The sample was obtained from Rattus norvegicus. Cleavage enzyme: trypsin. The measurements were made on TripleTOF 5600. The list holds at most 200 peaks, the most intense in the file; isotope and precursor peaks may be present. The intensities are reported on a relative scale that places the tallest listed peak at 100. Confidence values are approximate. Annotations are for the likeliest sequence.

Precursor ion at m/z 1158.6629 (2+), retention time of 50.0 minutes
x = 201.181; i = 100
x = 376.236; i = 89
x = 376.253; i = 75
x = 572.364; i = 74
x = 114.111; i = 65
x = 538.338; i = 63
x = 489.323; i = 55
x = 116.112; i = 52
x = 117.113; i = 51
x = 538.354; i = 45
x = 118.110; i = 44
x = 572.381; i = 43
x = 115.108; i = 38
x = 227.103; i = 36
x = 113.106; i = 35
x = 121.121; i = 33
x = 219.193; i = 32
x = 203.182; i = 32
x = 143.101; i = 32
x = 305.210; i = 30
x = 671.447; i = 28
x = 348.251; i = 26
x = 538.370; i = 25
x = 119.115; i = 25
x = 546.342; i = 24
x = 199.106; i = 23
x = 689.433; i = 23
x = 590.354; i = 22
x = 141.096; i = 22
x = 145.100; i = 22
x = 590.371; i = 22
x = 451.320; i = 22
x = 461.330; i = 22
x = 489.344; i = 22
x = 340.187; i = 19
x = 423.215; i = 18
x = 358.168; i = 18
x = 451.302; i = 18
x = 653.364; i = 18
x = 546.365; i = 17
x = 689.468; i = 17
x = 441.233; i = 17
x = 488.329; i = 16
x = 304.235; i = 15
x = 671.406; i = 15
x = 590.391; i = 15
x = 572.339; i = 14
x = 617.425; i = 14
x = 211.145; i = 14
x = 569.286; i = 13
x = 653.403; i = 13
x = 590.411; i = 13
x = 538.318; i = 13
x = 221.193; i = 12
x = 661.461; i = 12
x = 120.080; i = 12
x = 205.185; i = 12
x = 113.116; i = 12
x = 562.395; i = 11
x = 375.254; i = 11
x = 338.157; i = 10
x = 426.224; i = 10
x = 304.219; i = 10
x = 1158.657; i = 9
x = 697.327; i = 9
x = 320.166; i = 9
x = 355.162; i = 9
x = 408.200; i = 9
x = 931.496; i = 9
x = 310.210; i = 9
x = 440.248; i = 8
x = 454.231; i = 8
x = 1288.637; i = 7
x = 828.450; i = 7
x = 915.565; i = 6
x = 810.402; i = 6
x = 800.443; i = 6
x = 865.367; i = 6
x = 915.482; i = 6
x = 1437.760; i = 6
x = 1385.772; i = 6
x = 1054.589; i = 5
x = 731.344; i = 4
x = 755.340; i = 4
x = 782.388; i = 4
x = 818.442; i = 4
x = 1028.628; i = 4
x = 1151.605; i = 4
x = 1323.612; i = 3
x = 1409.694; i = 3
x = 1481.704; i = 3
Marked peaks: {"451.320": "y(1)", "538.354": "y(2)", "800.443": "y(4)", "931.496": "y(5)", "1288.637": "y(8)", "376.253": "b(1)", "489.344": "b(2)", "590.391": "b(3)", "915.565": "b(6)", "1028.628": "b(7)", "1385.772": "b(10)", "572.364": "b(3)-H2O", "671.447": "b(4)-H2O", "348.251": "a(1)", "461.330": "a(2)", "562.395": "a(3)", "340.187": "int(PEL)", "441.233": "int(PELT)", "113.106": "reporter", "113.116": "reporter", "114.111": "reporter", "115.108": "reporter", "116.112": "reporter", "117.113": "reporter", "118.110": "reporter", "119.115": "reporter", "121.121": "reporter"}
Ranked matches:
* [iTRAQ8plex]-ALTVPELTQQMFDSK[iTRAQ8plex] (0.99)
Mass error: +19.7 ppm | Explained intensity: 40% | Measured neutral mass: 2315.311 Da | Residues whose order the peaks leave open: V4-E6, T8-Q10, F12-D13